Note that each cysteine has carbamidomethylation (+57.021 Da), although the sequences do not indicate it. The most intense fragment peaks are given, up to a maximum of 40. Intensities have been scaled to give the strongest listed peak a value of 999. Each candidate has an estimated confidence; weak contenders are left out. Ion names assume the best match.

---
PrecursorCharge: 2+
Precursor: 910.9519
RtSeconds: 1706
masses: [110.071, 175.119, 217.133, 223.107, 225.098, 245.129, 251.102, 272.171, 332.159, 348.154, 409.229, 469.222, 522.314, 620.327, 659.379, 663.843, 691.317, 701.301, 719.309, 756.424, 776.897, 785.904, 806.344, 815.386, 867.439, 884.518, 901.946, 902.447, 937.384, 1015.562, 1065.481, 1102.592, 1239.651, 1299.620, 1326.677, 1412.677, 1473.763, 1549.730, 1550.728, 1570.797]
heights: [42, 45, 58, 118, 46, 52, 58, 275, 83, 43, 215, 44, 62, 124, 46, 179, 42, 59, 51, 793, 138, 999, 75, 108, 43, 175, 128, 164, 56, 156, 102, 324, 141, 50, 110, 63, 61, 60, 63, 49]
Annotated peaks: 175.119: y1 +R, 272.171: y2 +P, 409.229: y3 +H, 522.314: y4 +L, 659.379: y5 +H, 756.424: y6 +P, 884.518: y7 +K, 1015.562: y8 +M, 1102.592: y9 +S, 1239.651: y10 +H, 620.327: y10 2+, 1326.677: y11 +S, 663.843: y11 2+, 1473.763: y12 +F, 1570.797: y13 +P, 785.904: y13 2+, 867.439: y14 2+ +Y, 251.102: b2 +SY, 348.154: b3 +P, 719.309: b6 +FSH, 806.344: b7 +S, 937.384: b8 +M, 1065.481: b9 +K, 1412.677: b12 +PHL, 1549.730: b13 +H, 776.897: y13-H2O 2+, 701.301: b6-H2O, 815.386: b14-NH3 2+, 223.107: a2, 691.317: a6, 901.946: precursor-H2O 2+, 902.447: precursor-NH3 2+, 217.133: internal-PF-CO, 225.098: internal-SH, 245.129: internal-PF, 332.159: internal-PFS, 110.071: immonium H, 1550.728: b13 13C
Match: SYPFSHSMKPHLHPR (99%)
PTMs: none | Error: -2.6 ppm | Share of listed intensity explained: 98% | Bond coverage: 14 of 14 | Protein: Lysozyme g-like protein 2 (LYG2, Q86SG7) | Organism: Homo sapiens | Precursor neutral mass: 1819.889 Da | Residues the ladder does not order: none

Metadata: Sample source (organism): Homo sapiens. How were the ions fragmented? By HCD.